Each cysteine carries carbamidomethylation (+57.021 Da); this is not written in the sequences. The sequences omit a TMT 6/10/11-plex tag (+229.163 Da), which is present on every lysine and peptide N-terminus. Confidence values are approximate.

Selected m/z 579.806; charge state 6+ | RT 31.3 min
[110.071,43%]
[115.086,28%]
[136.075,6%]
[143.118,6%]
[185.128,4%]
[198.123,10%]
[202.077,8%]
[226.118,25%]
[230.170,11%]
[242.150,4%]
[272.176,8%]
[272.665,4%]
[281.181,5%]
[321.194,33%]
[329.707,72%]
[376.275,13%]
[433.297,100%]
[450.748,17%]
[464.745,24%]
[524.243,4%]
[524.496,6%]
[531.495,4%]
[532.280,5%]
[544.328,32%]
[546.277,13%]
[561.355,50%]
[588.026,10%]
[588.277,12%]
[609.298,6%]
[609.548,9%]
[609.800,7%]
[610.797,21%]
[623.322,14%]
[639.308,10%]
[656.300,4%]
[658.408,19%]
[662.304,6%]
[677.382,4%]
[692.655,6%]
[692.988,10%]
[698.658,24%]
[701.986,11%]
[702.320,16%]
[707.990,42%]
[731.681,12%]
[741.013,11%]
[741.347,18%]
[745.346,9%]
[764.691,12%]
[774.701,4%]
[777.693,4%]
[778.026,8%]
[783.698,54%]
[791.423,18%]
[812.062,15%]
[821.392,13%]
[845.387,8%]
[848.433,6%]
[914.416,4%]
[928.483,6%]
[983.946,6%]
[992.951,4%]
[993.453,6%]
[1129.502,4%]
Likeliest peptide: IYGNNHYEGPDAEHGTHVAGIIAGLPQGK (99%)
Mods: only the fixed ones | Theoretical neutral mass: 3472.7893 Da | Explained intensity: 73% | Cleavages seen: 18 of 28 | Protein match: Peptidase S8 (EU348_16830, A0A411DQV9) | Neutral mass: 3472.792 Da | Residues the ladder does not order: I1-N4, P10-D11, A12-E13, H14-T16, I22-L25
Annotated peaks:
376.275 → y(1)+
433.297 → y(2)+
561.355 → y(3)+
281.181 → y(3)++
658.408 → y(4)+
329.707 → y(4)++
677.382 → b(4)+
791.423 → b(5)+
928.483 → b(6)+
464.745 → b(6)++
546.277 → b(7)++
610.797 → b(8)++
639.308 → b(9)++
745.346 → b(11)++
845.387 → b(13)++
992.951 → b(16)++
662.304 → b(16)+++
707.990 → b(17)+++
741.013 → b(18)+++
764.691 → b(19)+++
783.698 → b(20)+++
821.392 → b(21)+++
544.328 → y(3)-NH3+
272.665 → y(3)-NH3++
321.194 → y(4)-NH3++
983.946 → b(16)-H2O++
185.128 → internal-IA
198.123 → internal-PQ-CO
226.118 → internal-PQ
242.150 → internal-AGI
110.071 → imm H
136.075 → imm Y
230.170 → cleaved tag
741.347 → b(18)+++ isotope
993.453 → b(16)++ isotope

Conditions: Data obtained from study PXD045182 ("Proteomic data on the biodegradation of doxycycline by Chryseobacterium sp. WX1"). Sample: Chryseobacterium sp. P567. Recorded for this sample: strain: WX1; material: cells; time: 24 h; medium: doxycycline degradation medium. Proteins were subjected to digestion with trypsin. The fragmentation method was HCD, and the measurements were made on Orbitrap Exploris 480.